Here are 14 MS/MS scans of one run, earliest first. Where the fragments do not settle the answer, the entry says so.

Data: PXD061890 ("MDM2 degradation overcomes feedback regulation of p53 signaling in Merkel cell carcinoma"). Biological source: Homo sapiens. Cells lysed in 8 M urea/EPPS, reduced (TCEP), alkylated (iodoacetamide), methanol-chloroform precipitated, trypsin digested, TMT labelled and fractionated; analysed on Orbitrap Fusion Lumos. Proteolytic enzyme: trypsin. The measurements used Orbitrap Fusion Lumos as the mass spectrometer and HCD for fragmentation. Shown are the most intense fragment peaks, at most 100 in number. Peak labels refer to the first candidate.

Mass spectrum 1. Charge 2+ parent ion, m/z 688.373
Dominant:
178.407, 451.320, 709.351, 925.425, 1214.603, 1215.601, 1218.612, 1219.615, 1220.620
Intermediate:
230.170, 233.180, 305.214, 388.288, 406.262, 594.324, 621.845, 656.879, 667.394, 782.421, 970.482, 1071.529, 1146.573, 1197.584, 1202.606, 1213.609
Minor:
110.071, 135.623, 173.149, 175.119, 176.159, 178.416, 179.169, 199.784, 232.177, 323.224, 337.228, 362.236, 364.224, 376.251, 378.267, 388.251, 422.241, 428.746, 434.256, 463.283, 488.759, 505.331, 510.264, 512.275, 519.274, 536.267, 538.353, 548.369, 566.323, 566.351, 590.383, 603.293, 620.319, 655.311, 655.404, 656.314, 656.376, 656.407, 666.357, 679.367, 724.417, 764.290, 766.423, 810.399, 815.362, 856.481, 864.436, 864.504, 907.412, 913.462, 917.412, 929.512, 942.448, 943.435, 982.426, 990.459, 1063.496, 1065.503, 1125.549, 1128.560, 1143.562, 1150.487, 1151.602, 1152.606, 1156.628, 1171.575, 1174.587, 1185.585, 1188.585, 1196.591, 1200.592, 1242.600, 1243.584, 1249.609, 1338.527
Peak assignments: 451.320 y1 +K[TMTpro], 566.351 y2 +D, 667.394 y3 +T, 782.421 y4 +D, 913.462 y5 +M, 970.482 y6 +G, 406.262 b1 +[TMTpro]-T, 463.283 b2 +G, 594.324 b3 +M, 709.351 b4 +D, 810.399 b5 +T, 925.425 b6 +D, 907.412 b6-H2O, 378.267 a1, 566.323 a3, 679.367 prec-H2O++, 305.214 tag ion
Candidates:
1. [TMTpro]-TGMDTDK[TMTpro], very high, 99%

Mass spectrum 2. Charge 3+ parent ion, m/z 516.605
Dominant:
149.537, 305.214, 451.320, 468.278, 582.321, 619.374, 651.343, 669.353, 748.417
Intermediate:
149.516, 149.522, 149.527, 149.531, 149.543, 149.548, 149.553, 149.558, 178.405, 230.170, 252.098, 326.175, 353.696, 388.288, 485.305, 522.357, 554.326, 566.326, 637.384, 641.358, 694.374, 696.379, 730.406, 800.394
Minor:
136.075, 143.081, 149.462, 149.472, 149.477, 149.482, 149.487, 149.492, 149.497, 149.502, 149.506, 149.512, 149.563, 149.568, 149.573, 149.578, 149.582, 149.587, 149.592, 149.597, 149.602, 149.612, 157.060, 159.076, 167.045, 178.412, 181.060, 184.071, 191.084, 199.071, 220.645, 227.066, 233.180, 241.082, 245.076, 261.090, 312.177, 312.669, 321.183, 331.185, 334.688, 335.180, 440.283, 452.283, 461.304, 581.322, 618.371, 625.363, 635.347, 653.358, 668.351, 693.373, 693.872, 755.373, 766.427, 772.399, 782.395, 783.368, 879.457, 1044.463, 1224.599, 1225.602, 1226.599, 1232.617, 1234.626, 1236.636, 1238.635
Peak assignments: no ion series assigned
Candidates: no confident match

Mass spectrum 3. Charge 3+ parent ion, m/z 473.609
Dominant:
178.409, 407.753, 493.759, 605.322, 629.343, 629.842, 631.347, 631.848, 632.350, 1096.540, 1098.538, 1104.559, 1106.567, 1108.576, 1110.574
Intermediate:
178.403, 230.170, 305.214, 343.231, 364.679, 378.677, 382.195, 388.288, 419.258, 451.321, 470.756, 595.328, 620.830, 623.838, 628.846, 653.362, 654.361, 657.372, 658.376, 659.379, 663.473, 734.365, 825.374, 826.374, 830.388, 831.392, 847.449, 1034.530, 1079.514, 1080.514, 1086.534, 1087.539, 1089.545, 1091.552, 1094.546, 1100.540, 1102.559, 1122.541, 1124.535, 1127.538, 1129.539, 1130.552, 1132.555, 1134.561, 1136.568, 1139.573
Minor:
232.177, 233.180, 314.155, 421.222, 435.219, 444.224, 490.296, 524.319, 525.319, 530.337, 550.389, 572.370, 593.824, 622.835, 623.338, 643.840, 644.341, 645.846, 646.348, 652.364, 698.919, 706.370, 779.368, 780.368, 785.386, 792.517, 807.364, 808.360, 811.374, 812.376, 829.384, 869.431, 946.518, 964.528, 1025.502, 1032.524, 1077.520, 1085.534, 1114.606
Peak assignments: 451.321 y1 +K[TMTpro], 550.389 y2 +V, 663.473 y3 +L, 407.753 y4++ +E[Cation:Na], 419.258 b1 +[TMTpro]-N, 490.296 b2 +A, 605.322 b3 +D, 869.431 b5 +E[Cation:Na]L, 305.214 tag ion
Candidates:
1. [TMTpro]-NADELVK[TMTpro] plus a sodium ion in place of a proton (+21.982 Da), site not determined, low, 40%

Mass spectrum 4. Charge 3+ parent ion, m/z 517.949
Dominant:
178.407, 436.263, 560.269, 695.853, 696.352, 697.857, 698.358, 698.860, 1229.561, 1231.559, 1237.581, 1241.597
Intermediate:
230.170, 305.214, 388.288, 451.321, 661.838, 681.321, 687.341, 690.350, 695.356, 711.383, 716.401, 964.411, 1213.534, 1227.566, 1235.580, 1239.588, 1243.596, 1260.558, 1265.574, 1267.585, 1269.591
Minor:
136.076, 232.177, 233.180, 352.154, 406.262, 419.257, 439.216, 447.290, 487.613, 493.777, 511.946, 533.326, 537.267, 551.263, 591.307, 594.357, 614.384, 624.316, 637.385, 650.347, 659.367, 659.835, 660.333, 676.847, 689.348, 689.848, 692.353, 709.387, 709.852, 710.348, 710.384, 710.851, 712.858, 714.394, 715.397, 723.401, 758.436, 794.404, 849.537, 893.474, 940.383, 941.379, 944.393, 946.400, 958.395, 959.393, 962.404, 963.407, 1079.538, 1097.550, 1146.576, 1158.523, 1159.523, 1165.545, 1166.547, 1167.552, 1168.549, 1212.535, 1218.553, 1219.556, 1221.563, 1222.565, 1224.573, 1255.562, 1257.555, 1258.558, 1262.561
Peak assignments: 451.321 y1 +K[TMTpro], 659.367 y3 +GE[Cation:Na], 758.436 y4 +V, 436.263 y5++ +L, 493.777 y6++ +D, 1146.576 y7 +C[Carbamidomethyl], 406.262 b1 +[TMTpro]-T, 681.321 b3 +C[Carbamidomethyl]D, 794.404 b4 +L, 893.474 b5 +V, 511.946 prec-H2O+++, 305.214 tag ion
Candidates:
1. [TMTpro]-TC[Carbamidomethyl]DLVGEK[TMTpro] and a sodium ion in place of a proton (+21.982 Da), position not fixed by the fragments, low, 40%

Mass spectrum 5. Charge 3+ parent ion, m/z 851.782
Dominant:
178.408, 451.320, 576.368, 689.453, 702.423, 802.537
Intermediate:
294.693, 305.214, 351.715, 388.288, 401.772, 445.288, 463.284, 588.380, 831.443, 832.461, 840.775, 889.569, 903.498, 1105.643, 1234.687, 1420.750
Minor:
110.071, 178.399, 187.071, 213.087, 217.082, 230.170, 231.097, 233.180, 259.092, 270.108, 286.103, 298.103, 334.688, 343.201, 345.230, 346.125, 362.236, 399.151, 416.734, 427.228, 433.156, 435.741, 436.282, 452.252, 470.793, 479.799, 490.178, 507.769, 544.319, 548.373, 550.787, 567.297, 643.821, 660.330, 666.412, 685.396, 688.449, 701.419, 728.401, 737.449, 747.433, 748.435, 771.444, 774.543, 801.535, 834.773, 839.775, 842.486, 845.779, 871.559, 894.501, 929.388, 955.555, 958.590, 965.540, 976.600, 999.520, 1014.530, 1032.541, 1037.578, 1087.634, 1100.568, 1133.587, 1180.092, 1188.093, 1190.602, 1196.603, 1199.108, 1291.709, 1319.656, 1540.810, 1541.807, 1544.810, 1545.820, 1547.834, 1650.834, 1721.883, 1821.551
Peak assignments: no ion series assigned
Candidates: unknown

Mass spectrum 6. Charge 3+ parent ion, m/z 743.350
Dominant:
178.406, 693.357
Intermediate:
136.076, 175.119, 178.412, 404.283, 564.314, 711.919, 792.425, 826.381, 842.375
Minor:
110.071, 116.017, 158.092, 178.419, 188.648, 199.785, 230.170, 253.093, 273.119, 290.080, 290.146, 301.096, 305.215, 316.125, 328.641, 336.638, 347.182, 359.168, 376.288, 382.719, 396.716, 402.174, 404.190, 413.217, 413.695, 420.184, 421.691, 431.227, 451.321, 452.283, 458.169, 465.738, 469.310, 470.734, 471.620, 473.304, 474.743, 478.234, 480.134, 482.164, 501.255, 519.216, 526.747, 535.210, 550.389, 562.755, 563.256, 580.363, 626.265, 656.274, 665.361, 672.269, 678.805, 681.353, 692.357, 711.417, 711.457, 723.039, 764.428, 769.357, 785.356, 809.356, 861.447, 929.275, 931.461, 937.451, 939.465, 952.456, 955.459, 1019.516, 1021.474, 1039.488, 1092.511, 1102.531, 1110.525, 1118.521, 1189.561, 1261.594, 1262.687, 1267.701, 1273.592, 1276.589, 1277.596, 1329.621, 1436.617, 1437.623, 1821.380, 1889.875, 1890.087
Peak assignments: 175.119 y1 +R, 290.146 y2 +D, 404.190 y3 +N, 519.216 y4 +D, 672.269 y5 +H[Oxidation], 336.638 y5++, 785.356 y6 +L, 842.375 y7 +G, 421.691 y7++, 955.459 y8 +L, 478.234 y8++, 1118.521 y9 +Y, 1189.561 y10 +A, 1276.589 y11 +S, 1436.617 y12 +C[Carbamidomethyl], 404.283 b1 +[TMTpro]-V, 564.314 b2 +C[Carbamidomethyl], 693.357 b3 +E, 792.425 b4 +V, 952.456 b5 +C[Carbamidomethyl], 1039.488 b6 +S, 1110.525 b7 +A, 1273.592 b8 +Y, 158.092 y1-NH3, 273.119 y2-NH3, 937.451 y8-H2O, 1021.474 b6-H2O, 1092.511 b7-H2O, 376.288 a1, 665.361 a3, 764.428 a4, 110.071 imm(H), 136.076 imm(Y), 305.215 tag ion, 1277.596 y11 isotope, 1437.623 y12 isotope
Candidates:
1. [TMTpro]-VC[Carbamidomethyl]EVC[Carbamidomethyl]SAYLGLH[Oxidation]DNDR, low, 55%

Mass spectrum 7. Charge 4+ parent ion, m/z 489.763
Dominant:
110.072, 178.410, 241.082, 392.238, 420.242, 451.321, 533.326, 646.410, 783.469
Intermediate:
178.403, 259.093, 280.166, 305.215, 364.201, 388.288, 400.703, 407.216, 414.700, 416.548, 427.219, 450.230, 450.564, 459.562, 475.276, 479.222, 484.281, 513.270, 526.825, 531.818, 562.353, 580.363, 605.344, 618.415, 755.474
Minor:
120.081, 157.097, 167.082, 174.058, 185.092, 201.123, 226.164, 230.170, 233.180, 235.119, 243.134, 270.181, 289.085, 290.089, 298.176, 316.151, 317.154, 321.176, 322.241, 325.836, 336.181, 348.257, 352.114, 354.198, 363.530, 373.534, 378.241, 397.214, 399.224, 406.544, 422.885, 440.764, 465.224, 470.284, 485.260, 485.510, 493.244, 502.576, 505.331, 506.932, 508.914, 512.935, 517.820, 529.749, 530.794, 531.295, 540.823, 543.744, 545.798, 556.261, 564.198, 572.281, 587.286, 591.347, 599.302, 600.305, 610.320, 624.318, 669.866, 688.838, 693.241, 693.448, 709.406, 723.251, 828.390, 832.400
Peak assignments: 451.321 y1 +K[TMTpro], 226.164 y1++, 580.363 y2 +E, 709.406 y3 +E, 587.286 y7++, 512.935 y10+++ +LLH, 420.242 b1 +[TMTpro]-D, 533.326 b2 +L, 646.410 b3 +L, 783.469 b4 +H, 392.238 b4++, 440.764 b5++ +P, 484.281 b6++ +S, 540.823 b7++ +L, 624.318 b8++ +E[Cation:Ca], 688.838 b9++ +E, 562.353 y2-H2O, 529.749 y6-H2O++, 475.276 b6-H2O++, 531.818 b7-H2O++, 505.331 a2, 618.415 a3, 755.474 a4, 485.260 prec-H2O++++, 485.510 prec-NH3++++, 157.097 int PS-CO, 167.082 int PS-H2O, 185.092 int PS, 201.123 int SL, 235.119 int HP, 241.082 int EE-H2O, 259.093 int EE, 280.166 int PSL-H2O, 298.176 int PSL, 723.251 int PSLE[Cation:Ca]EE, 110.072 imm(H), 305.215 tag ion, 513.270 y10+++ isotope
Candidates:
1. [TMTpro]-DLLHPSLEEEK[TMTpro] and a calcium ion in place of two protons (+37.947 Da), position not fixed by the fragments, high, 90%

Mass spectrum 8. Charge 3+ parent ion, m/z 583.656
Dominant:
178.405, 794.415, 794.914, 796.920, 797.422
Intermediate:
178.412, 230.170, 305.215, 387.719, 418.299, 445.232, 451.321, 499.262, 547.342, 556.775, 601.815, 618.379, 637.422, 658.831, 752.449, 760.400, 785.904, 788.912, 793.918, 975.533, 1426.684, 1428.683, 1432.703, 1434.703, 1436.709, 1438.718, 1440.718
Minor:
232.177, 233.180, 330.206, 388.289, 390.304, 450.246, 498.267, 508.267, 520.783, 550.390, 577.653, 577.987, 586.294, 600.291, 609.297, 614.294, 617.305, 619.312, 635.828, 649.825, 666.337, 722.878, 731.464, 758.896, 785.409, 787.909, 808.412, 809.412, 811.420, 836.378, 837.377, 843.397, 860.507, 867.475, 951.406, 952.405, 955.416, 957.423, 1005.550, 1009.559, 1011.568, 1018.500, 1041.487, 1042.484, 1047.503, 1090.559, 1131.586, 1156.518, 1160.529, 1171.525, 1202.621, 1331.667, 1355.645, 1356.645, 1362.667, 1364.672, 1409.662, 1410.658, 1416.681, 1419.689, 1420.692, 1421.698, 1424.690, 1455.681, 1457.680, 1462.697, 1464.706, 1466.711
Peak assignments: 451.321 y1 +K[TMTpro], 550.390 y2 +V, 637.422 y3 +S, 387.719 y4++ +D[Cation:Na], 445.232 y5++ +D, 1018.500 y6 +E, 1131.586 y7 +I, 1202.621 y8 +A, 601.815 y8++, 1331.667 y9 +E, 666.337 y9++, 418.299 b1 +[TMTpro]-L, 547.342 b2 +E, 618.379 b3 +A, 731.464 b4 +I, 860.507 b5 +E, 975.533 b6 +D, 390.304 a1, 577.653 prec-H2O+++, 577.987 prec-NH3+++, 305.215 tag ion
Candidates:
1. [TMTpro]-LEAIEDDSVK[TMTpro] and a sodium ion in place of a proton (+21.982 Da), position not fixed by the fragments, high, 90%

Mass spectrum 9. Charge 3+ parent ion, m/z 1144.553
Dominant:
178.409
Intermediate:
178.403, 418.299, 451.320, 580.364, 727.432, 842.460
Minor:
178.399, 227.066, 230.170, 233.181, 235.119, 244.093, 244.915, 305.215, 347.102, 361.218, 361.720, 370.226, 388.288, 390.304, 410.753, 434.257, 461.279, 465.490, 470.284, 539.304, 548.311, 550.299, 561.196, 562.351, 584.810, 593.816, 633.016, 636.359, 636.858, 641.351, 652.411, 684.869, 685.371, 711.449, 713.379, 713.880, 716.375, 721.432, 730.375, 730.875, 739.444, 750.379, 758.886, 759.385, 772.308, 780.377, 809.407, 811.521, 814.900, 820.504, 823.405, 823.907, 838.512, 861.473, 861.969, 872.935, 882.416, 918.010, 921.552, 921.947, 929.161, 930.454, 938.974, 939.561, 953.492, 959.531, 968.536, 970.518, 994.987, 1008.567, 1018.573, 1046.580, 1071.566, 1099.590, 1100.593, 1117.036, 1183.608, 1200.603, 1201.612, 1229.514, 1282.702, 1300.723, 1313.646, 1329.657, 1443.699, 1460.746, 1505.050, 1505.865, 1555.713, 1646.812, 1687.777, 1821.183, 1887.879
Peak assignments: 451.320 y1 +K[TMTpro], 580.364 y2 +E, 727.432 y3 +F, 842.460 y4 +D, 970.518 y5 +Q, 1071.566 y6 +T, 1200.603 y7 +E, 1329.657 y8 +E, 1443.699 y9 +N, 418.299 b1 +[TMTpro]-L, 652.411 b3 +PH, 739.444 b4 +S, 370.226 b4++, 838.512 b5 +V, 939.561 b6 +T, 470.284 b6++, 1099.590 b7 +C[Carbamidomethyl], 550.299 b7++, 593.816 b8++ +S, 730.375 b10++ +LC[Carbamidomethyl], 758.886 b11++ +G, 823.405 b12++ +E, 872.935 b13++ +V, 930.454 b14++ +D, 562.351 y2-H2O, 953.492 y5-NH3, 721.432 b4-H2O, 361.218 b4-H2O++, 820.504 b5-H2O, 410.753 b5-H2O++, 921.552 b6-H2O, 461.279 b6-H2O++, 584.810 b8-H2O++, 641.351 b9-H2O++, 390.304 a1, 711.449 a4, 347.102 int C[Carbamidomethyl]GE, 305.215 tag ion, 361.720 b4-H2O++ isotope, 730.875 b10++ isotope, 759.385 b11++ isotope, 823.907 b12++ isotope, 1100.593 b7 isotope, 1201.612 y7 isotope
Candidates:
1. [TMTpro]-LPHSVTC[Carbamidomethyl]SLC[Carbamidomethyl]GEVDQNEETQDFEK[TMTpro] with an M+1 precursor, very high, 98%

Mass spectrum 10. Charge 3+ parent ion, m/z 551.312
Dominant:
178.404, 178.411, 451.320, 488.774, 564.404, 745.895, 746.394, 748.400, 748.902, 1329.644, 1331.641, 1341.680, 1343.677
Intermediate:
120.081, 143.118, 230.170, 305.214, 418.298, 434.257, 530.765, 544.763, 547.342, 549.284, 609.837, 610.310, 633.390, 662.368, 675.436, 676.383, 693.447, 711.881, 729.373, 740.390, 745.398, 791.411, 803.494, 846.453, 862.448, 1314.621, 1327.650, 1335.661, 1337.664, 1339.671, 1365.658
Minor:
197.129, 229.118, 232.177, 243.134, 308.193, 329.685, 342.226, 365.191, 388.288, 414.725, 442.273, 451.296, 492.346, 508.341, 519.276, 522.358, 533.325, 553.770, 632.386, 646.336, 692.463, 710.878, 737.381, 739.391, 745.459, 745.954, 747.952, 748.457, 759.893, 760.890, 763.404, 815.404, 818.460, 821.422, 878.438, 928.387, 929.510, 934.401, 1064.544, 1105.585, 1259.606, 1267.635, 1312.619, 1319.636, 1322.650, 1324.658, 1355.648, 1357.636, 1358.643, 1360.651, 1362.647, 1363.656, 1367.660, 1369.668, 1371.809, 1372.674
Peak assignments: 451.320 y1 +K[TMTpro], 564.404 y2 +I, 488.774 y5++ +FNE[Cation:Na], 1105.585 y6 +E, 609.837 y7++ +L, 434.257 b1 +[TMTpro]-E, 547.342 b2 +L, 676.383 b3 +E, 120.081 imm(F), 305.214 tag ion
Candidates:
1. [TMTpro]-ELEFNEIK[TMTpro] with a sodium ion in place of a proton (+21.982 Da); the site is not settled, low, 40%

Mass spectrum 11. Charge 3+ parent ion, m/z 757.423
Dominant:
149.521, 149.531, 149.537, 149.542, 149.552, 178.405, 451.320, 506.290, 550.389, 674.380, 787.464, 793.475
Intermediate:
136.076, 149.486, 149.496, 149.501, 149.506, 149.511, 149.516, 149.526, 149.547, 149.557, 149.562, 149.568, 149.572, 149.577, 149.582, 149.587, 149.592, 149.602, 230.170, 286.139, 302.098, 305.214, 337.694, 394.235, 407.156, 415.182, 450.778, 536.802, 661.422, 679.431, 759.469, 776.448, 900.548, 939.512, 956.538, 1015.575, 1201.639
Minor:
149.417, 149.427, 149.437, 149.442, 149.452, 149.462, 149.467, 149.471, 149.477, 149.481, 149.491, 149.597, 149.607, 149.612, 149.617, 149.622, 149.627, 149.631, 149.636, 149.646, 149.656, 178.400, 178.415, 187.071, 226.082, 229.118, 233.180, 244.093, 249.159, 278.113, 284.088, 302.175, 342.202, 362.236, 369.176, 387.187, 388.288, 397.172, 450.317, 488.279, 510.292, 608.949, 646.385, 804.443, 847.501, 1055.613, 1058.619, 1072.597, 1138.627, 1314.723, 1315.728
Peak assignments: no ion series assigned
Candidates: no reliable match

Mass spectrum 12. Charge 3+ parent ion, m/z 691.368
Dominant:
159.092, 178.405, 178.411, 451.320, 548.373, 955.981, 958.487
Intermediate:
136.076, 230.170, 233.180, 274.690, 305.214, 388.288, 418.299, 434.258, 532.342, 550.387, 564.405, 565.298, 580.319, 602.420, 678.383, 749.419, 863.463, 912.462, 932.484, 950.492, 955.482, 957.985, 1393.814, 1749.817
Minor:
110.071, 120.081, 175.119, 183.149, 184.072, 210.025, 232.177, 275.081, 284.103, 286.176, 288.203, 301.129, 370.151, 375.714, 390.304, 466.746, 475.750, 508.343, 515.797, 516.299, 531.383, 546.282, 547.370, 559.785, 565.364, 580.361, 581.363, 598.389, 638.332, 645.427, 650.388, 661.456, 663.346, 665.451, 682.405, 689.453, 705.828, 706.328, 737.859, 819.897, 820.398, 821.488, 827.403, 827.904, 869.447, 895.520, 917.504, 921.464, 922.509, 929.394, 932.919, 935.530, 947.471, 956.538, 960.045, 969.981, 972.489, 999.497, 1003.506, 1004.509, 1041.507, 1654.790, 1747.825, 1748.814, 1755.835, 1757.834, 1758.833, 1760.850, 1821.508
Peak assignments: 451.320 y1 +K[TMTpro], 548.373 y2 +P, 274.690 y2++, 661.456 y3 +L, 821.488 y4 +C[Carbamidomethyl], 935.530 y5 +N, 434.258 b1 +[TMTpro]-E, 565.298 b2 +M, 678.383 b3 +L, 749.419 b4 +A, 863.463 b5 +N, 950.492 b6 +S, 932.484 b6-H2O, 650.388 a3, 159.092 imm(W), 305.214 tag ion
Candidates:
1. [TMTpro]-EMLANSWNC[Carbamidomethyl]LPK[TMTpro] with an M+1 precursor, high, 85%

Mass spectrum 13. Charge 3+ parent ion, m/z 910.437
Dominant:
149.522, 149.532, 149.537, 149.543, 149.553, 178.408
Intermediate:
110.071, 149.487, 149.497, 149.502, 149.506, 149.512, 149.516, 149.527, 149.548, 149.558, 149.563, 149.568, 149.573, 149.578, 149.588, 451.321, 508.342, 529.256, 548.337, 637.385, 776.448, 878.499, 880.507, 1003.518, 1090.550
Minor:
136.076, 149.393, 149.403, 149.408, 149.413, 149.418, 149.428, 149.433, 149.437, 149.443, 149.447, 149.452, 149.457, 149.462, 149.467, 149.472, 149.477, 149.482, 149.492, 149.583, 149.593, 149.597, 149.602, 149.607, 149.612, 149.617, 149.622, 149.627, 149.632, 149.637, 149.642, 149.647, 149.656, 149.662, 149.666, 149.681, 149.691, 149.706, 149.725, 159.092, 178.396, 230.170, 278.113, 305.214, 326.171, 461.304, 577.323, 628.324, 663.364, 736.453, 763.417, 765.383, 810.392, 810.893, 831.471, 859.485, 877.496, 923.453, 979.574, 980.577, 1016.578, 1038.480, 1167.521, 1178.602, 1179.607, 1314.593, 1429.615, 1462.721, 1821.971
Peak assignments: 529.256 y4, 628.324 y5 +V, 765.383 y6 +H, 923.453 y8 +SA, 1038.480 y9 +D, 1167.521 y10 +E, 1314.593 y11 +F, 1429.615 y12 +D, 461.304 b2 +[TMTpro]-GV, 548.337 b3 +S, 831.471 b5 +PW, 1003.518 b7 +GD, 1090.550 b8 +S, 110.071 imm(H), 159.092 imm(W), 305.214 tag ion
Candidates:
1. [TMTpro]-GVSPWGDSPIDFEDSAHVPC[Carbamidomethyl]PR, high, 90%

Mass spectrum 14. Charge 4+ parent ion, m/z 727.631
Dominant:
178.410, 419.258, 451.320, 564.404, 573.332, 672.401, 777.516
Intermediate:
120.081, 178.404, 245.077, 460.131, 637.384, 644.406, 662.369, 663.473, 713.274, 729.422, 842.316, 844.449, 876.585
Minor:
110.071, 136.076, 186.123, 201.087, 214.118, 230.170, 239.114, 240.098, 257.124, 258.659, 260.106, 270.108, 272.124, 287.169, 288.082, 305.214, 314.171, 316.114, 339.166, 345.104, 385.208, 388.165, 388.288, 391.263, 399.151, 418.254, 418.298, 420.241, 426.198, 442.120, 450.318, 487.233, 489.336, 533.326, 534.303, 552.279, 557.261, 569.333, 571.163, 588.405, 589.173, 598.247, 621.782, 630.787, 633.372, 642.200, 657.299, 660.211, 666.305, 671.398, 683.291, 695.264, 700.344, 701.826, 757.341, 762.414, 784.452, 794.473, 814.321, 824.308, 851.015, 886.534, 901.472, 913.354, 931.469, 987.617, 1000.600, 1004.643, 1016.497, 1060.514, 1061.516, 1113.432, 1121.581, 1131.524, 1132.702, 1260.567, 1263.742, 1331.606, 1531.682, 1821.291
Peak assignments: 451.320 y1 +K[TMTpro], 564.404 y2 +L, 663.473 y3 +V, 777.516 y4 +N, 876.585 y5 +V, 1004.643 y6 +Q, 1132.702 y7 +Q, 1263.742 y8 +M, 419.258 b1 +[TMTpro]-N, 573.332 b3 +PG, 672.401 b4 +V, 729.422 b5 +G, 844.449 b6 +N[Deamidated], 901.472 b7 +G, 1016.497 b8 +D, 1131.524 b9 +D, 1260.567 b10 +E, 1331.606 b11 +A, 1531.682 b13 +AE, 987.617 y6-NH3, 391.263 a1, 644.406 a4, 186.123 int VN-CO, 201.087 int EA, 214.118 int VN, 245.077 int DE, 257.124 int QQ, 260.106 int MQ, 272.124 int VGN[Deamidated], 288.082 int N[Deamidated]GD, 314.171 int AEL, 316.114 int DEA, 345.104 int GN[Deamidated]GD, 385.208 int AAEL, 388.165 int MQQ, 426.198 int PGVGN[Deamidated], 487.233 int MQQV, 305.214 tag ion
Candidates:
1. [TMTpro]-NPGVGN[Deamidated]GDDEAAELMQQVNVLK[TMTpro], very high, 99%